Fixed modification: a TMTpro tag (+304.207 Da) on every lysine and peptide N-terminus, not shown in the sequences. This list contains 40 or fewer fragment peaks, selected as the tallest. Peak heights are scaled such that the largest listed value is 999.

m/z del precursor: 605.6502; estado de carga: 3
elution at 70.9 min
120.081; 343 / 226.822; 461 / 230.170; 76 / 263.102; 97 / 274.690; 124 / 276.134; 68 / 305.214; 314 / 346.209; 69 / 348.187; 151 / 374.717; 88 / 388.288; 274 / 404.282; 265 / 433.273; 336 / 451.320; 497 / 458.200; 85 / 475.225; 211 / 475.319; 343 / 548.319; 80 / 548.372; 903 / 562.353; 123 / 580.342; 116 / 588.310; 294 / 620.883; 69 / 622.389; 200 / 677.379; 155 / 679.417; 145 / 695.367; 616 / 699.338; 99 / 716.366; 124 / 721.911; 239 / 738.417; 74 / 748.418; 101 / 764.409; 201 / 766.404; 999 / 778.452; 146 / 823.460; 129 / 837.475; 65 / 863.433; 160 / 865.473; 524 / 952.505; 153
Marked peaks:
Imm-F	120.081
cleaved tag	305.214
b1	404.282
y4-NH3	458.200
y4	475.225
b2	475.319
y5	588.310
b3	622.389
y6-NH3	699.338
y6	716.366
b6	823.460
y7	863.433
b7	952.505
First choice: VAFSGGEFQLNADR [99%]
PTMs: only the fixed ones
Theoretical neutral mass: 1813.9284 Da
Error: +0.2 ppm
Matched intensity: 29%
Cleavages seen: 8 of 13
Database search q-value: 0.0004
Precursor neutral mass: 1813.929 Da
Stretches of unproven order: S4-G6, N11-R14

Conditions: The digesting enzyme was trypsin. The instrument was Orbitrap Fusion Lumos.